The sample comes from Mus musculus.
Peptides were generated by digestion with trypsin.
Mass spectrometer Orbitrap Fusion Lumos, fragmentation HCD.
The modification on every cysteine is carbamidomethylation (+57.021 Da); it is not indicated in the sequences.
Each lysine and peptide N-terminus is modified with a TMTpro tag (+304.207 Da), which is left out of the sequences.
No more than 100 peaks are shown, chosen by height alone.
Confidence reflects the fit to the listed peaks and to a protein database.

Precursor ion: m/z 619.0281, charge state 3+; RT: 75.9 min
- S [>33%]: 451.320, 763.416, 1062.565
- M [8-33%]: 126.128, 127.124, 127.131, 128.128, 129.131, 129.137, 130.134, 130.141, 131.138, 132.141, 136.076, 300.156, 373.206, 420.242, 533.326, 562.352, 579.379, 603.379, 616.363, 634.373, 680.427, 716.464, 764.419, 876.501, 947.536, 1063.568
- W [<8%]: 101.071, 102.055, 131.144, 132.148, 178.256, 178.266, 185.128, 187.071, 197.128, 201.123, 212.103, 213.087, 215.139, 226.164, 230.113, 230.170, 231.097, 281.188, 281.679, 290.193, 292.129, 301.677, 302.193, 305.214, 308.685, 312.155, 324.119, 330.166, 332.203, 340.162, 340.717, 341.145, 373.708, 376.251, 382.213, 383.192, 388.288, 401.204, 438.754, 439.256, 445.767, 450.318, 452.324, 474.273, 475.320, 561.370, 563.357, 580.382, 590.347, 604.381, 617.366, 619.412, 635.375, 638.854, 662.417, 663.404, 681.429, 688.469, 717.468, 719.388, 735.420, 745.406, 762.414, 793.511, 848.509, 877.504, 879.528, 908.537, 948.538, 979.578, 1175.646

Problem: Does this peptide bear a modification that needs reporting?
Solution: Yes. On the peptide: deamidation on N1.

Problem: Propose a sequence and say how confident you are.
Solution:
1. N[Deamidated]ITEIADLTQK: almost certain

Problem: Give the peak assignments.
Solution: Imm-Q (101.07), Imm-E (102.06), tag reporter (126.13), tag reporter (127.12), tag reporter (127.13), tag reporter (128.13), tag reporter (129.13), tag reporter (129.14), tag reporter (130.13), tag reporter (130.14), tag reporter (131.14), tag reporter (131.14), tag reporter (132.14), tag reporter (132.15), int. IA (185.13), int. AD (187.07), int. IT-H2O (197.13), int. TQ-H2O (212.10), int. TE-H2O (213.09), int. IT (215.14), y1 2+ (226.16), int. TQ (230.11), int. TE (231.10), y2-NH3 2+ (281.68), y2 2+ (290.19), int. IAD (300.16), whole tag (305.21), int. DLT-H2O (312.16), int. DLT (330.17), y3-NH3 2+ (332.20), y3 2+ (340.72), int. ADLT (401.20), b1 (420.24), y5-H2O 2+ (445.77), y1 (451.32), y1 isotope (452.32), b2 (533.33), y2-H2O (561.37), y2-NH3 (562.35), y2-NH3 isotope (563.36), y2 (579.38), y2 isotope (580.38), b3-H2O (616.36), b3-H2O isotope (617.37), b3 (634.37), b3 isotope (635.38), y3-H2O (662.42), y3-NH3 (663.40), y3 (680.43), y3 isotope (681.43), a4 (735.42), b4-H2O (745.41), b4 (763.42), b4 isotope (764.42), y4 (793.51), a5 (848.51), b5 (876.50), b5 isotope (877.50), y5 (908.54), b6 (947.54), b6 isotope (948.54), y6 (979.58), b7 (1062.57), b7 isotope (1063.57), b8 (1175.65)

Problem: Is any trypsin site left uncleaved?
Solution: Missed cleavages: none.

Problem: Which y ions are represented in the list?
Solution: y1, y2, y3, y4, y5 and y6.